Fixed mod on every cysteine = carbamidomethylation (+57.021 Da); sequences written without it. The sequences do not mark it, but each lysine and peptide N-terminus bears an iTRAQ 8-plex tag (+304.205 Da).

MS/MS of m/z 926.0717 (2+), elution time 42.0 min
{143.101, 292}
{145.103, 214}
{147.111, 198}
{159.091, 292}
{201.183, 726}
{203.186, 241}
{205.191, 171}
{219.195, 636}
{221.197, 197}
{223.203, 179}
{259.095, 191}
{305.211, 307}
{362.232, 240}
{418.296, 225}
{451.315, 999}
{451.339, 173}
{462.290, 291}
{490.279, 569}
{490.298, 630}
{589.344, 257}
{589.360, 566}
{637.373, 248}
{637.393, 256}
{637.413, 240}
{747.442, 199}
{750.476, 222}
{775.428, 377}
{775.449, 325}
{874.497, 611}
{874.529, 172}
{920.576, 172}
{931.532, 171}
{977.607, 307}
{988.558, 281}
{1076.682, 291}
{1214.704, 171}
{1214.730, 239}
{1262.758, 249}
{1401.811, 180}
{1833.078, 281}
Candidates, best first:
1. GQVWVGGLLWK (prob. 0.99)
Molecular formula: C75[13C]14H139N21[15N]2O19
Precursor error: +14.1 ppm
Backbone bonds with an ion: 10 of 10
Neutral mass: 1850.129 Da
Order not fixed by the main ion series: none
Ion assignments:
{143.101, 292} unassigned
{145.103, 214} unassigned
{147.111, 198} unassigned
{159.091, 292} immonium W
{201.183, 726} unassigned
{203.186, 241} unassigned
{205.191, 171} unassigned
{219.195, 636} unassigned
{221.197, 197} unassigned
{223.203, 179} unassigned
{259.095, 191} unassigned
{305.211, 307} intact tag
{362.232, 240} b1
{418.296, 225} unassigned
{451.315, 999} y1
{451.339, 173} unassigned
{462.290, 291} a2
{490.279, 569} unassigned
{490.298, 630} b2
{589.344, 257} unassigned
{589.360, 566} b3
{637.373, 248} unassigned
{637.393, 256} y2
{637.413, 240} unassigned
{747.442, 199} a4
{750.476, 222} y3
{775.428, 377} unassigned
{775.449, 325} b4
{874.497, 611} b5
{874.529, 172} unassigned
{920.576, 172} y5
{931.532, 171} b6
{977.607, 307} y6
{988.558, 281} b7
{1076.682, 291} y7
{1214.704, 171} unassigned
{1214.730, 239} b9
{1262.758, 249} y8
{1401.811, 180} unassigned
{1833.078, 281} unassigned

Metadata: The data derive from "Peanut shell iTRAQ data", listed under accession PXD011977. Sample origin: Arachis hypogaea. Protease for the digest: trypsin. Measured on TripleTOF 5600.